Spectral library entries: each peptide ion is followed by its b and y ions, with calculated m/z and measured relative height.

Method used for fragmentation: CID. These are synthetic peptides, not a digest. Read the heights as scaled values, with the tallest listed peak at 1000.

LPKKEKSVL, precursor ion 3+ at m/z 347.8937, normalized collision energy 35
• 132.102,30 y1
• 416.269,40 y7 2+
• 446.297,30 y4
• 455.790,340 b8 2+
• 464.795,1000 y8 2+
• 703.435,10 y6

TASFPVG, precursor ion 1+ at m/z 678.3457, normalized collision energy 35
• 260.124,10 b3
• 272.160,1000 y3
• 407.193,60 b4
• 419.229,150 y4
• 504.245,80 b5
• 506.261,130 y5
• 603.314,240 b6

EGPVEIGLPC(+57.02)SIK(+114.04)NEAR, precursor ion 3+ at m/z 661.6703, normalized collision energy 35
• 246.156,20 y2
• 366.193,30 y5 2+
• 422.735,20 y6 2+
• 466.251,40 y7 2+
• 489.242,40 y4
• 512.235,20 b5
• 594.793,700 y9 2+
• 625.319,50 b6
• 651.335,90 y10 2+
• 679.846,510 y11 2+
• 682.341,10 b7
• 731.379,30 y5
• 736.388,1000 y12 2+
• 795.425,50 b8
• 800.909,270 y13 2+
• 850.443,30 y14 2+
• 869.427,10 b15 2+
• 898.970,20 y15 2+
• 931.496,20 y7
• 1188.579,20 y9

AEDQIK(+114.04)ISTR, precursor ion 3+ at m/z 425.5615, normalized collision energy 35
• 175.119,60 y1
• 201.087,150 b2
• 238.645,50 y4 2+
• 276.167,120 y2
• 316.114,60 b3
• 359.714,920 y5 2+
• 363.199,670 y3
• 400.201,480 b6 2+
• 416.256,460 y6 2+
• 444.173,140 b4
• 456.743,120 b7 2+
• 476.283,960 y4
• 480.285,70 y7 2+
• 500.259,50 b8 2+
• 537.799,1000 y8 2+
• 550.783,60 b9 2+
• 557.257,430 b5
• 602.320,80 y9 2+
• 718.421,30 y5
• 799.394,100 b6
• 831.505,10 y6

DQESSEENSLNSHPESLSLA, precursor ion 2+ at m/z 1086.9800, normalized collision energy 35
• 373.135,20 b3
• 403.255,20 y4
• 460.167,40 b4
• 490.287,30 y5
• 547.199,20 b5
• 584.304,20 y11 2+
• 619.330,30 y6
• 627.820,50 y12 2+
• 676.242,50 b6
• 684.841,50 y13 2+
• 716.383,350 y7
• 729.292,70 b13 2+
• 749.363,30 y14 2+
• 777.819,30 b14 2+
• 805.285,130 b7
• 842.340,70 b15 2+
• 853.441,170 y8
• 857.400,80 y16 2+
• 885.856,70 b16 2+
• 900.916,180 y17 2+
• 919.328,200 b8
• 940.473,390 y9
• 942.398,360 b17 2+
• 965.437,330 y18 2+
• 985.914,370 b18 2+
• 1006.360,300 b9
• 1029.467,140 y19 2+
• 1042.456,1000 b19 2+
• 1054.516,870 y10
• 1119.444,80 b10
• 1167.600,210 y11
• 1233.487,160 b11
• 1254.632,280 y12
• 1320.519,110 b12
• 1368.675,270 y13
• 1457.578,170 b13
• 1497.718,160 y14
• 1626.761,60 y15
• 1683.673,110 b15
• 1713.793,80 y16
• 1800.825,70 y17
• 1883.789,70 b17

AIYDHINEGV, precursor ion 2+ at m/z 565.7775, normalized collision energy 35
• 175.108,150 y2
• 185.128,220 b2
• 300.642,30 b5 2+
• 304.150,140 y3
• 348.192,40 b3
• 357.184,20 b6 2+
• 392.185,10 y7 2+
• 414.206,30 b7 2+
• 418.193,110 y4
• 463.219,60 b4
• 473.717,570 y8 2+
• 478.727,160 b8 2+
• 507.238,970 b9 2+
• 530.259,110 y9 2+
• 531.277,40 y5
• 600.278,60 b5
• 668.336,40 y6
• 713.362,260 b6
• 783.363,100 y7
• 827.405,520 b7
• 946.427,1000 y8
• 956.447,710 b8
• 1013.469,350 b9

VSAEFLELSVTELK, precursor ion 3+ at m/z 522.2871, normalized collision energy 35
• 187.108,90 b2
• 195.123,10 y3 2+
• 245.647,110 y4 2+
• 258.145,10 b3
• 260.197,160 y2
• 295.181,20 y5 2+
• 338.697,40 y6 2+
• 387.187,110 b4
• 389.239,80 y3
• 395.239,340 y7 2+
• 459.761,100 y8 2+
• 490.287,470 y4
• 516.303,10 y9 2+
• 534.256,180 b5
• 589.356,540 y5
• 647.340,280 b6
• 654.358,60 y11 2+
• 676.388,790 y6
• 689.877,420 y12 2+
• 733.393,180 y13 2+
• 776.383,1000 b7
• 789.472,270 y7
• 889.467,190 b8
• 918.514,60 y8
• 976.499,10 b9

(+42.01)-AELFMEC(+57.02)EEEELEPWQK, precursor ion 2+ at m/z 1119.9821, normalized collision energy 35
• 356.182,20 b3
• 461.251,20 y3
• 503.250,50 b4
• 558.303,1000 y4
• 634.291,20 b5
• 687.346,190 y5
• 763.333,60 b6
• 800.430,80 y6
• 868.861,20 y13 2+
• 923.364,30 b7
• 929.473,70 y7
• 942.395,20 y14 2+
• 998.937,20 y15 2+
• 1052.406,30 b8
• 1058.515,60 y8
• 1063.458,30 y16 2+
• 1181.449,100 b9
• 1187.558,20 y9
• 1310.492,100 b10
• 1316.600,10 y10
• 1439.534,190 b11
• 1476.631,30 y11
• 1552.618,280 b12
• 1605.674,20 y12
• 1681.661,320 b13
• 1736.714,20 y13
• 1883.783,10 y14

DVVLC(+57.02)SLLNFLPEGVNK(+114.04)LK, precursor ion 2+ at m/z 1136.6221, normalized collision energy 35
• 427.255,20 b4
• 502.335,20 y3
• 587.286,30 b5
• 616.378,50 y4
• 674.318,20 b6
• 686.883,10 y11 2+
• 772.468,110 y6
• 787.402,70 b7
• 799.967,30 y13 2+
• 843.483,20 y14 2+
• 900.486,80 b8
• 901.510,50 y7
• 923.498,30 y15 2+
• 980.040,80 y16 2+
• 998.563,1000 y8
• 1007.027,30 b17 2+
• 1014.529,40 b9
• 1029.574,40 y17 2+
• 1063.569,10 b18 2+
• 1079.109,10 y18 2+
• 1111.647,230 y9
• 1161.597,230 b10
• 1258.715,170 y10
• 1274.681,150 b11
• 1372.758,220 y11
• 1485.842,100 y12
• 1598.927,30 y13
• 1685.958,40 y14
• 1845.989,20 y15

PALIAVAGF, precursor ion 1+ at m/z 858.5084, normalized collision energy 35
• 282.181,90 b3
• 294.145,10 y3
• 393.213,10 y4
• 395.265,120 b4
• 464.250,50 y5
• 466.302,430 b5
• 565.371,690 b6
• 577.334,60 y6
• 636.408,1000 b7
• 690.419,30 y7
• 693.429,470 b8

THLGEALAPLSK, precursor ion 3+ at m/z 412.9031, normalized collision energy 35
• 222.644,230 y4 2+
• 234.145,10 y2
• 258.163,180 y5 2+
• 269.635,20 b5 2+
• 305.153,130 b6 2+
• 314.705,220 y6 2+
• 347.229,20 y3
• 350.224,70 y7 2+
• 361.695,470 b7 2+
• 397.214,1000 b8 2+
• 444.282,770 y4
• 445.740,200 b9 2+
• 499.798,10 y10 2+
• 502.282,10 b10 2+
• 515.319,640 y5
• 538.262,70 b5
• 545.798,20 b11 2+
• 609.299,320 b6
• 628.403,120 y6
• 699.440,10 y7
• 722.383,140 b7
• 793.420,80 b8

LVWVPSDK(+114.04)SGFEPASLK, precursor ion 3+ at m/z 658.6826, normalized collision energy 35
• 213.160,50 b2
• 258.163,20 y5 2+
• 399.239,100 b3
• 498.307,100 b4
• 515.319,30 y5
• 563.798,10 b9 2+
• 589.314,20 y10 2+
• 595.360,10 b5
• 644.361,30 y6
• 646.828,20 y11 2+
• 690.344,10 y12 2+
• 730.364,20 b12 2+
• 738.870,1000 y13 2+
• 788.404,150 y14 2+
• 791.430,10 y7
• 814.409,10 b14 2+
• 848.451,20 y8
• 881.444,640 y15 2+
• 930.978,10 y16 2+

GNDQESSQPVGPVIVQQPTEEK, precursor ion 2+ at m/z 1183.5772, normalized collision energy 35
• 506.246,10 y4
• 544.200,30 b5
• 603.298,220 y5
• 631.232,20 b6
• 718.264,20 b7
• 731.357,50 y6
• 760.920,20 y14 2+
• 846.322,140 b8
• 859.416,90 y7
• 958.484,290 y8
• 1040.531,30 y19 2+
• 1042.444,190 b10
• 1071.568,160 y9
• 1099.465,70 b11
• 1267.689,200 y11
• 1295.586,50 b13
• 1324.711,710 y12
• 1408.670,110 b14
• 1423.779,30 y13
• 1507.739,80 b15
• 1520.832,1000 y14
• 1635.797,60 b16
• 1648.891,30 y15
• 1735.922,30 y16
• 1763.856,120 b17
• 1822.954,40 y17